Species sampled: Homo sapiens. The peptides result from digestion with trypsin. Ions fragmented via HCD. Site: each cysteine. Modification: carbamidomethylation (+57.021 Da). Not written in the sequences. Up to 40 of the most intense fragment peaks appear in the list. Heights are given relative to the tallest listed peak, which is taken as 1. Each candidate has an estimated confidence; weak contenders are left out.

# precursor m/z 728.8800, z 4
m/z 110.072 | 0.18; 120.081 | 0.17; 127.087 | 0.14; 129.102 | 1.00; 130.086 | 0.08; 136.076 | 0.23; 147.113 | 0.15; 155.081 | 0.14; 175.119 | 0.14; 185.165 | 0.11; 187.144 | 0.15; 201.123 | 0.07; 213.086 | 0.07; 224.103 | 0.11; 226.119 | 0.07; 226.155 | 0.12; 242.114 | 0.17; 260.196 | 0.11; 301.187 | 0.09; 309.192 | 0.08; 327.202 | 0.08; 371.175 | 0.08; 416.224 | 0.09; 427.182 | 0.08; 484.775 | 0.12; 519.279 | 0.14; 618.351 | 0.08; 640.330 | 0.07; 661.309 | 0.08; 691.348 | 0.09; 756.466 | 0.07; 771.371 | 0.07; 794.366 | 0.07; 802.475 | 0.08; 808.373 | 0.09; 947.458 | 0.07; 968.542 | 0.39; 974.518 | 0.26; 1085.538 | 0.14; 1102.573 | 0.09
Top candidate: VKGDM[Oxidation]DVSVPKVEGEMKVPDVDIKGPK
Match probability: 50%
Not ruled out: VKGDMDVSVPKVEGEM[Oxidation]KVPDVDIKGPK 10%; other 40%
Same sequence; the site is what is uncertain.
Measured neutral mass: 2911.491 Da
Fragment ions for the first candidate: y1-H2O 129.102, y1-NH3 130.086, y1 147.113, y2-H2O 226.155, y3 301.187, internal-PDVD 427.182, y9++ 484.775, internal-PKVEGE 640.330, y7 756.466, b9 947.458, y9 968.542